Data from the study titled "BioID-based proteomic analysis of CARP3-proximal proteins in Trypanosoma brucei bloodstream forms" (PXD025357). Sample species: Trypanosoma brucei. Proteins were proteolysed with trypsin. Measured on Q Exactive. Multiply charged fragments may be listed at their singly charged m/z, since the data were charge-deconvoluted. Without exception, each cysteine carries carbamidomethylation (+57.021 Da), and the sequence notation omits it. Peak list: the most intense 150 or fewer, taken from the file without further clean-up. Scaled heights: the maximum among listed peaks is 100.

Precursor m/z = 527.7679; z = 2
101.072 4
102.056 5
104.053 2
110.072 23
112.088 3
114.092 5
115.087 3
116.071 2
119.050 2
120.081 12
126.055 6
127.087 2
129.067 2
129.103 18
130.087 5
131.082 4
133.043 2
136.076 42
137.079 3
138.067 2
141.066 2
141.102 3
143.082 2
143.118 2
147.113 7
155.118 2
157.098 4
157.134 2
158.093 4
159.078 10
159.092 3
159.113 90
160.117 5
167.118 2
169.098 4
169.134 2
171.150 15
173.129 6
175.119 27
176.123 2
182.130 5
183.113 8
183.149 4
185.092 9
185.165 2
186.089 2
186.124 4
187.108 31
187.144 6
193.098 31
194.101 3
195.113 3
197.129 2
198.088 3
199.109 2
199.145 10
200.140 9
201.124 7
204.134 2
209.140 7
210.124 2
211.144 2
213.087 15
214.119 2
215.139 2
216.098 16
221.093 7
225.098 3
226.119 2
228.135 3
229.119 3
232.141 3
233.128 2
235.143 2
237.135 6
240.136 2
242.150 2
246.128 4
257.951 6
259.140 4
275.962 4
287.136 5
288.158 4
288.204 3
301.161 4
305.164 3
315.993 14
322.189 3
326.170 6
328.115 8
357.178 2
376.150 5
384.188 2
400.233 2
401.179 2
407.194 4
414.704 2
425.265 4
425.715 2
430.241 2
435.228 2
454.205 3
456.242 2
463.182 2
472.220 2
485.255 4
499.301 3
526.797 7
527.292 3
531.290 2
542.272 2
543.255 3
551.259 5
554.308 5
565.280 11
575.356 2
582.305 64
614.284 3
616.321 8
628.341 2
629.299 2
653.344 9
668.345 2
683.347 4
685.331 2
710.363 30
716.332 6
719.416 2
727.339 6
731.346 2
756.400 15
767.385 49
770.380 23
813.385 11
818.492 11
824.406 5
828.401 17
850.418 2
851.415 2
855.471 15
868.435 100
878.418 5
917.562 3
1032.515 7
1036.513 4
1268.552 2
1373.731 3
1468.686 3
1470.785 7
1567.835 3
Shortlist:
* SVTGGAPYFR, 0.99
Modified residues: none
Molecular formula: C48H71N13O14
Explained intensity: 50%
Cleavages seen: 8 of 9
Protein match: glutamine--tRNA ligase (Tb09.160.3730, Q38F32)
Location: 96-105
Organism: Trypanosoma brucei
Fragment ions:
175.119 → y1
322.189 → y2
485.255 → y3
582.305 → y4
653.344 → y5
710.363 → y6
767.385 → y7
868.435 → y8
187.108 → b2
288.158 → b3
158.093 → y1-NH3
305.164 → y2-NH3
565.280 → y4-NH3
850.418 → y8-H2O
851.415 → y8-NH3
425.715 → y8-H2O^2
169.098 → b2-H2O
384.188 → b5-H2O
159.113 → a2
101.072 → internal GA-CO
129.067 → internal GA
131.082 → internal TG-CO
141.066 → internal TG-H2O
159.078 → internal TG
173.129 → internal VT-CO
183.113 → internal VT-H2O
186.089 → internal GGA
198.088 → internal TGG-H2O
201.124 → internal VT
216.098 → internal TGG
226.119 → internal GAP
287.136 → internal TGGA
112.088 → imm. R-NH3
120.081 → imm. F
136.076 → imm. Y
137.079 → imm. Y 13C
160.117 → a2 13C
176.123 → y1 13C